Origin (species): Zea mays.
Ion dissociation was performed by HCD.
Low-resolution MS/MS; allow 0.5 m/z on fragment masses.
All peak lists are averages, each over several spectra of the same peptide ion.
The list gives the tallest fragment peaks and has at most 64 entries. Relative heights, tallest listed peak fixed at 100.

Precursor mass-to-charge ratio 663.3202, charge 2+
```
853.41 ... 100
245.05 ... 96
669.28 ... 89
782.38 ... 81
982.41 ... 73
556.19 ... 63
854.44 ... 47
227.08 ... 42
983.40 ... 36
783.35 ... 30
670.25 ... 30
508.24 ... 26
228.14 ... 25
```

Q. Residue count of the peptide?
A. 11 residues in total.

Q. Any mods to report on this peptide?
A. No, none to report.

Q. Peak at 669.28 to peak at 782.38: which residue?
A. The difference is 113.10, which corresponds to leucine or isoleucine (L/I), residue mass 113.08.

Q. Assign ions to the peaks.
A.
853.41 → y(7)
245.05 → b(2)
669.28 → y(5)
782.38 → y(6)
982.41 → y(8)
556.19 → y(4)
854.44 → y(7) isotope
227.08 → b(2)-H2O
983.40 → y(8) isotope
783.35 → y(6) isotope
670.25 → y(5) isotope

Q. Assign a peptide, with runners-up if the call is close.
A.
* EDVEALIDEHR, secure, 99%

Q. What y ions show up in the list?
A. y4, y5, y6, y7 and y8.

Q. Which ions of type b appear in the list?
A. b2.

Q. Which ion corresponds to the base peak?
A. m/z 853.41 = y(7); the last 7 residues (ALIDEHR), charge 1+.